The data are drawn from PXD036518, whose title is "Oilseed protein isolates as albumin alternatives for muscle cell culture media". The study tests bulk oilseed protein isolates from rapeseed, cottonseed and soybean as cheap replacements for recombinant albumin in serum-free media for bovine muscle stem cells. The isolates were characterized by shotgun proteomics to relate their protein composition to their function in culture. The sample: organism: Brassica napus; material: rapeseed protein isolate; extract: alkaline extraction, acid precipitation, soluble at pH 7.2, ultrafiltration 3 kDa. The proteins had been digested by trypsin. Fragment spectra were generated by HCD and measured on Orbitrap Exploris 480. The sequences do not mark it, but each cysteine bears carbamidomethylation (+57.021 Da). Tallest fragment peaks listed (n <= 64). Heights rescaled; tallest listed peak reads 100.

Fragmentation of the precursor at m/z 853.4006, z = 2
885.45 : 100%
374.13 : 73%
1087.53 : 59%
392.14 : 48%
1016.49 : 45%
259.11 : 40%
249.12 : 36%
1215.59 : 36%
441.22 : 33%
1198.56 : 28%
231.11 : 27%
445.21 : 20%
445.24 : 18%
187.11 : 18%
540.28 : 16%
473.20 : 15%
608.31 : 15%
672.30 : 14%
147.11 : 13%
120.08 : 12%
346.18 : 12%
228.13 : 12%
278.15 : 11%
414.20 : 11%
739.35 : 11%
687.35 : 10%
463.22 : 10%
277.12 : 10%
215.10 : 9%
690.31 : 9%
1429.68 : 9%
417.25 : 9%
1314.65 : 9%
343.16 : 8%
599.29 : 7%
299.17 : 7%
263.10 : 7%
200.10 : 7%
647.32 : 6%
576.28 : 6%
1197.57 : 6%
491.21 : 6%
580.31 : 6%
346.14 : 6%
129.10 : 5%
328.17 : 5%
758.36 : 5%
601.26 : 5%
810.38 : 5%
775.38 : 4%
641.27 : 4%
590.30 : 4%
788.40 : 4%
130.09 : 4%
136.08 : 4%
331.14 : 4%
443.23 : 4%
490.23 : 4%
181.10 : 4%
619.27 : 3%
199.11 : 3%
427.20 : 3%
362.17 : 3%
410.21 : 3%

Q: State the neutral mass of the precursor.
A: 1704.787 Da, the result of (m/z minus 1.00728) times 2.

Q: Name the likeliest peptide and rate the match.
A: EFDVQAMPTFVYMK [almost certain, 99%]

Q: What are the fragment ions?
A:
885.45	y7
374.13	b3-H2O
1087.53	y9
392.14	b3
1016.49	y8
259.11	b2-H2O
249.12	a2
1215.59	y10
441.22	y3
1198.56	y10-NH3
445.24	internal PTFV
187.11	internal DV-CO
540.28	y4
473.20	b4-H2O
608.31	internal PTFVY
672.30	b6-H2O
147.11	y1
120.08	imm F
346.18	internal PTF
228.13	internal VQ
278.15	y2
414.20	internal DVQA
739.35	internal PTFVYM
687.35	y5
463.22	a4
277.12	b2
215.10	internal DV
690.31	b6
1429.68	y12
1314.65	y11
343.16	internal DVQ
599.29	y10-H2O²⁺
299.17	internal VQA
263.10	internal FD
200.10	internal QA
1197.57	y10-H2O
491.21	b4
129.10	y1-H2O
328.17	internal PTF-H2O
601.26	b5-H2O
788.40	y6
130.09	y1-NH3
136.08	imm Y
331.14	internal QAM
443.23	y7²⁺
490.23	internal FDVQ
181.10	internal PT-H2O
619.27	b5
199.11	internal PT
362.17	internal FDV
410.21	internal FVY

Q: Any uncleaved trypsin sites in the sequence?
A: Zero.

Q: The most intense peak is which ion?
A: The ion at m/z 885.45 is y7, corresponding to the last 7 residues (PTFVYMK), charge 1+.